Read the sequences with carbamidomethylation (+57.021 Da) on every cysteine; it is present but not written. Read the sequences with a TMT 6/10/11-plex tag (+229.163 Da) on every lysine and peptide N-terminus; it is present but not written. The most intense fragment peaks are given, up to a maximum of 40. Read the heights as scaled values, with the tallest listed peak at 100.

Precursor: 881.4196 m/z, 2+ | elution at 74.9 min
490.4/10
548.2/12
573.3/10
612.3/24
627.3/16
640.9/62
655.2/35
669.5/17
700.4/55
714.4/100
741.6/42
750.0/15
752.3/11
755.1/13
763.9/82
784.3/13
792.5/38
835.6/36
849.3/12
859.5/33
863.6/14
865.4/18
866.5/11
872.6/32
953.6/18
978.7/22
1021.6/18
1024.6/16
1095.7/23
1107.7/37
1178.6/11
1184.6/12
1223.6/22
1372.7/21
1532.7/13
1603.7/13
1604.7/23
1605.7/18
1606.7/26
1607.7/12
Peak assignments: y5 655.2, y6 784.3, y10 1184.6, y12 1372.7, b5 752.3, b6 865.4, b7 978.7, b8 1107.7, b9 1178.6, prec-H2O 2+ 872.6, b6 M+1 866.5
Putative IDs:
- CSTSSLLEACTFR(cit) - low, 45%

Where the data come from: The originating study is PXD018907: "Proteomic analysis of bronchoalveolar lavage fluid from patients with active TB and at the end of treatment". Species sampled: Homo sapiens. Sample details: material: bronchoalveolar lavage fluid supernatant; mixed groups: active TB pretreatment and end of treatment in one TMT set; extract: albumin and IgG depleted, C18 StageTip fractionated peptides; fraction: fraction 3. Digestion: trypsin. How were the spectra acquired? On Orbitrap Fusion Lumos, using CID. Low-resolution MS/MS; allow 0.5 m/z on fragment masses.